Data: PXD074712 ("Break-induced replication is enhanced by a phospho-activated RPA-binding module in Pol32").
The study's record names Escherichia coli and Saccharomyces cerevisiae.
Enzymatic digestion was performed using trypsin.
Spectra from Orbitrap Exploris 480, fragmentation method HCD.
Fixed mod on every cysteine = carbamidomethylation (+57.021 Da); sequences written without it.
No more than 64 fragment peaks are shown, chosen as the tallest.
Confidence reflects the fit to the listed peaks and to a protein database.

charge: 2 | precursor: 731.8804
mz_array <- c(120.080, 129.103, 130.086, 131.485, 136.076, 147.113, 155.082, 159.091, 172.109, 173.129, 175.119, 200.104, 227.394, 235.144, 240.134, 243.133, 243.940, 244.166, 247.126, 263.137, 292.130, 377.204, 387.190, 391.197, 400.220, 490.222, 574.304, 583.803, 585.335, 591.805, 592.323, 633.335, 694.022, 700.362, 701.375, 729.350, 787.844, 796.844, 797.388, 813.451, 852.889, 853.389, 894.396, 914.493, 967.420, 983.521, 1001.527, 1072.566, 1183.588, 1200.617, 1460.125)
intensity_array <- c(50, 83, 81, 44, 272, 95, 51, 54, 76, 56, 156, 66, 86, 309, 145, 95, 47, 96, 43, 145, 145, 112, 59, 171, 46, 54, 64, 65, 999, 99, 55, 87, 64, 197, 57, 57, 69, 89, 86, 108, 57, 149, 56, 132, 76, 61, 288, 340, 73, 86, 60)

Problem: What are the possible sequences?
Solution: VYQASTLDPALER
Certainty: confident

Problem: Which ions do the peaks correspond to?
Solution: imm Y = 136.076 | int(QA-CO) = 172.109 | y1 = 175.119 | int(QA) = 200.104 | a2 = 235.144 | int(LE) = 243.133 | b2 = 263.137 | int(YQ) = 292.130 | b3 = 391.197 | y3-NH3 = 400.220 | y5 = 585.335 | y11-H2O++ = 591.805 | y6 = 700.362 | y7 = 813.451 | y8 = 914.493 | y9-H2O = 983.521 | y9 = 1001.527 | y10 = 1072.566 | y11-NH3 = 1183.588 | y11 = 1200.617